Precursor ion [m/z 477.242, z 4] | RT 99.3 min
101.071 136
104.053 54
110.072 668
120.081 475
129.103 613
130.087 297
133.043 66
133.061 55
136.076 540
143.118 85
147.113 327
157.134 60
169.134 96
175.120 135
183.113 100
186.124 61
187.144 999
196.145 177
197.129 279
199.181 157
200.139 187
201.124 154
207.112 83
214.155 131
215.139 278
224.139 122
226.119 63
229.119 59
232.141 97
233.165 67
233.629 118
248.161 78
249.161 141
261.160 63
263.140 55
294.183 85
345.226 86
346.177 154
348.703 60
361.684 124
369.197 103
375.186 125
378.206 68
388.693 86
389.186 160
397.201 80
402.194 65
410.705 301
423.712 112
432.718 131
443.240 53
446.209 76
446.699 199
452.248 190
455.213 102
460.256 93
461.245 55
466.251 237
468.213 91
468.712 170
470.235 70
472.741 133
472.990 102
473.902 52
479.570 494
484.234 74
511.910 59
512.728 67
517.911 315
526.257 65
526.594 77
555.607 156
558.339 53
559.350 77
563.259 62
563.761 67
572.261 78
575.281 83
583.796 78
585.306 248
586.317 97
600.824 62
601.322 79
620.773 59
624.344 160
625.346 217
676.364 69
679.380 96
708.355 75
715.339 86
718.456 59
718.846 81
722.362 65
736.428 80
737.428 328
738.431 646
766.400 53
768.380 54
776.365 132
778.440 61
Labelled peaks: 147.113 y1 +K; 294.183 y2 +F; 585.306 y5 +GFS; 722.362 y6 +H; 361.684 y6^2+; 484.234 y9^2+ +SAS; 718.846 y13^2+; 479.570 y13^3+; 776.365 y14^2+ +D; 517.911 y14^3+; 555.607 y15^3+ +I; 129.103 y1-H2O; 130.087 y1-NH3; 224.139 b2-H2O; 452.248 b4-H2O; 461.245 b8-H2O^2+; 583.796 b11-H2O^2+; 101.071 a1; 214.155 a2; 472.741 precursor-H2O^4+; 472.990 precursor-NH3^4+; 470.235 internal DTRP; 110.072 imm H; 120.081 imm F
Possible sequences:
1. QLIDTRPDSASHGFSFK, almost certain, 99%
PTMs: none; Formula: C84H128N24O27; Theoretical neutral mass: 1904.9381 Da; Explained intensity: 34%; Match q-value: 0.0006; Measured neutral mass: 1904.939 Da; Residues whose order the peaks leave open: Q1-L2, T5-D8, S9-S11, G13-S15

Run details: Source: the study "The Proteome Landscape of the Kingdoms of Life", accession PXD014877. Recorded for this sample: organism: Gallus gallus; fraction: high-pH fraction 7. The sample was digested using trypsin. Spectra from Q Exactive, fragmentation method HCD.